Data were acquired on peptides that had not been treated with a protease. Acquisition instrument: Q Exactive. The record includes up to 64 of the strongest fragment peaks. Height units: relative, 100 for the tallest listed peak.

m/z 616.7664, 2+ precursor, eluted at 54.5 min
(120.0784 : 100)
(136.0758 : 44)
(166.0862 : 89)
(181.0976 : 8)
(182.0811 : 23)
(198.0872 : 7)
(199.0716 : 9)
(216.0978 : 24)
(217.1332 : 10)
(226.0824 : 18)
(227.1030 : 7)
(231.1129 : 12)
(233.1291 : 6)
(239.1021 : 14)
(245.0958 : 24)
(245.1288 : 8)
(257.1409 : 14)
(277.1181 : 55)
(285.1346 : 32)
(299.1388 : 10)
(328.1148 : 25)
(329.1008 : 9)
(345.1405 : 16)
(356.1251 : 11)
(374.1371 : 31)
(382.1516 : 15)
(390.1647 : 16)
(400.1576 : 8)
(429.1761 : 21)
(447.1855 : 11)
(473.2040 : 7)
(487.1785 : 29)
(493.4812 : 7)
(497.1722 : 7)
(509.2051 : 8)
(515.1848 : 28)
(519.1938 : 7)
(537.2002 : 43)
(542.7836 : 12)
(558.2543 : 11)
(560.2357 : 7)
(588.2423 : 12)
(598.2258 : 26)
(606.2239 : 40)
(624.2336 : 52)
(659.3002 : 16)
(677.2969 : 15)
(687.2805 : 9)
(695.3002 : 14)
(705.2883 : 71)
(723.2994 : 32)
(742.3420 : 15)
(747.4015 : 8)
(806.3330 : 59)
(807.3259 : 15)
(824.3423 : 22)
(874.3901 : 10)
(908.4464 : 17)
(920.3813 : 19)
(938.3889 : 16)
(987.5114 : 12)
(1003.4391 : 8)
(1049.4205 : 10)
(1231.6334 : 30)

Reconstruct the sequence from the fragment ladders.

The precursor ion at m/z 616.7664 carries charge 2+, so its neutral mass is 1231.518 Da.

b ladder (N-terminus first), start = proton (1.007):
b2 245.0958: +244.0885 = a gap consistent with D + E, or M(+15.99) + P
b3 374.1371: +129.0413 = E
b4 537.2002: +163.0631 = Y
b5 624.2336: +87.0334 = S
b6 723.2994: +99.0658 = V
b7 824.3423: +101.0429 = T
b8 938.3889: +114.0466 = N
What remains between the final b ion and the whole peptide (MH+, less water)? 276.13 = a gap consistent with E + F

Sequence with mass gaps: [gap 244.0885]EYSVTN[gap 276.13].

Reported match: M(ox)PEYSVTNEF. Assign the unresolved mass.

- M(ox)P: calculated 244.088, observed 244.0885
- EF: calculated 276.111, observed 276.13
The peptide's calculated mass is 1231.507 Da.

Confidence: confident
Annotated peaks: 166.0862 is y1, 245.0958 is b2, 374.1371 is b3, 537.2002 is b4, 624.2336 is b5, 723.2994 is b6, 824.3423 is b7, 938.3889 is b8, 277.1181 is y2-H2O, 181.0976 is b2-CH4SO, 356.1251 is b3-H2O, 473.2040 is b4-CH4SO, 519.1938 is b4-H2O, 560.2357 is b5-CH4SO, 606.2239 is b5-H2O, 659.3002 is b6-CH4SO, 705.2883 is b6-H2O, 806.3330 is b7-H2O, 874.3901 is b8-CH4SO, 920.3813 is b8-H2O, 1003.4391 is b9-CH4SO, 1049.4205 is b9-H2O, 509.2051 is a4, 695.3002 is a6, 198.0872 is int TN-H2O, 216.0978 is int TN, 227.1030 is int PE, 345.1405 is int TNE, 390.1647 is int PEY, 120.0784 is immonium F, 136.0758 is immonium Y